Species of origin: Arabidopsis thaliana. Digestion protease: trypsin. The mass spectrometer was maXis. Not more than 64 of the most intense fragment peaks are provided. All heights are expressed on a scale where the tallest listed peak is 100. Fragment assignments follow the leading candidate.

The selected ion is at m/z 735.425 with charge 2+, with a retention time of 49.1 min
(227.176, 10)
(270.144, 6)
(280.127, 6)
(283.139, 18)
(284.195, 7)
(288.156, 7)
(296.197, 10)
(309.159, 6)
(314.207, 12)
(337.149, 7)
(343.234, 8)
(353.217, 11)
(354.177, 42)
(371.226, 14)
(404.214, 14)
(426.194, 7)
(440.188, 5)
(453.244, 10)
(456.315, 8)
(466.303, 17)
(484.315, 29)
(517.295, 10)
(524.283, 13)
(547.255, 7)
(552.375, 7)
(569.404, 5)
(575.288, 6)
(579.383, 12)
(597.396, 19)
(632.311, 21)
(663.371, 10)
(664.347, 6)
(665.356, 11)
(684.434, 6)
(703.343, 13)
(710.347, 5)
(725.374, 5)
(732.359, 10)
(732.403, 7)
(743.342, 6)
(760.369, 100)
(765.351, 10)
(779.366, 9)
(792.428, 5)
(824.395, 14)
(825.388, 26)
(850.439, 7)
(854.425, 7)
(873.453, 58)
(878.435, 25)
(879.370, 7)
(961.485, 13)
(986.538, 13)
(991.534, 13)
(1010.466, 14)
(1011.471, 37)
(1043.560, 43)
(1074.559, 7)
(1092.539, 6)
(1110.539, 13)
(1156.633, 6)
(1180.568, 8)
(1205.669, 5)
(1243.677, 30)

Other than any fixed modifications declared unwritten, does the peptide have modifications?
No, none to report.

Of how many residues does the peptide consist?
The peptide has 15 residues.

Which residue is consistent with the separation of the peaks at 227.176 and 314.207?
Gap of 87.031 observed, consistent with residue mass 87.032 for serine (S).

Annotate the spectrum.
575.288 -> y5, 632.311 -> y6, 703.343 -> y7, 760.369 -> y8, 873.453 -> y9, 986.538 -> y10, 1043.560 -> y11, 1156.633 -> y12, 1243.677 -> y13, 227.176 -> b2, 314.207 -> b3, 484.315 -> b5, 597.396 -> b6, 743.342 -> y8-NH3, 296.197 -> b3-H2O, 466.303 -> b5-H2O, 579.383 -> b6-H2O, 456.315 -> a5, 569.404 -> a6, 284.195 -> internal LGL, 371.226 -> internal ISLG

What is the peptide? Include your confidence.
#1 IISLGLIGAGTNNAR	firm

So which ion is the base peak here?
It is y8 at m/z 760.369: the last 8 residues (GAGTNNAR), charge 1+.

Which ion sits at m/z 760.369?
The ion observed at m/z 760.369 is y8. It represents the last 8 residues (GAGTNNAR), charge 1+.

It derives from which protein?
26S proteasome non-ATPase regulatory subunit 2 homolog A (RPN1A, Q9SIV2), residues 708 to 722; the same sequence is also encoded elsewhere (other genes: 3).